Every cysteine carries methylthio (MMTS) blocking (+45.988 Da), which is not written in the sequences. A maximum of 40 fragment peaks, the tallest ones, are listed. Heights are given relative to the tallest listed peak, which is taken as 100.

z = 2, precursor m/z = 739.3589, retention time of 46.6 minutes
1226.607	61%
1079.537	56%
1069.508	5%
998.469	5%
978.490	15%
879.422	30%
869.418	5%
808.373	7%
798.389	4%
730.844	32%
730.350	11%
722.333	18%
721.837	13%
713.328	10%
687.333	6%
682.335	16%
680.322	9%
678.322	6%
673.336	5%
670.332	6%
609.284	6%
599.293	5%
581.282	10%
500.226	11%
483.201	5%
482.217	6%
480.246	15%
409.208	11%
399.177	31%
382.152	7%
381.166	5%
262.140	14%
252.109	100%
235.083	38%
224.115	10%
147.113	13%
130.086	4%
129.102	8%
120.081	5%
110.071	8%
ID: NHFTVAQAEAFDK
Posterior probability: 0.99
Mods: none | Formula: C66H96N18O21 | Bond coverage: 12 of 12 | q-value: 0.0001 | Observed mass: 1476.703 Da | Residues whose order the peaks leave open: none
Peak annotations: b2 (252.109); y11 (1226.607); y10 (1079.537); b2-NH3 (235.083); parent-NH3++ (730.844); b3 (399.177); y8 (879.422); y12++ (682.335); y9 (978.490); y4 (480.246); y2 (262.140); y1 (147.113); b4 (500.226); parent-H2O++ (730.350); y3 (409.208); b5-H2O (581.282); a2 (224.115); y6 (680.322); Imm-H (110.071); y1-H2O (129.102); b3-NH3 (382.152); b6 (670.332); y5 (609.284); b4-H2O (482.217); Imm-F (120.081); b4-NH3 (483.201); y12-H2O++ (673.336); b9 (998.469); b5 (599.293); b10 (1069.508); b8 (869.418); b3-H2O (381.166); y1-NH3 (130.086); b7 (798.389)

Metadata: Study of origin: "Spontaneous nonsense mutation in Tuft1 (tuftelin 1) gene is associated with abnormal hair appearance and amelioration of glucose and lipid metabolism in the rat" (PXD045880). The material is from Rattus norvegicus. Sample details: strain: BXH6 recombinant inbred; material: liver; genotype: Tuft1 nonsense mutant. Protein cleavage by trypsin. Acquired on Orbitrap Exploris 480 with HCD.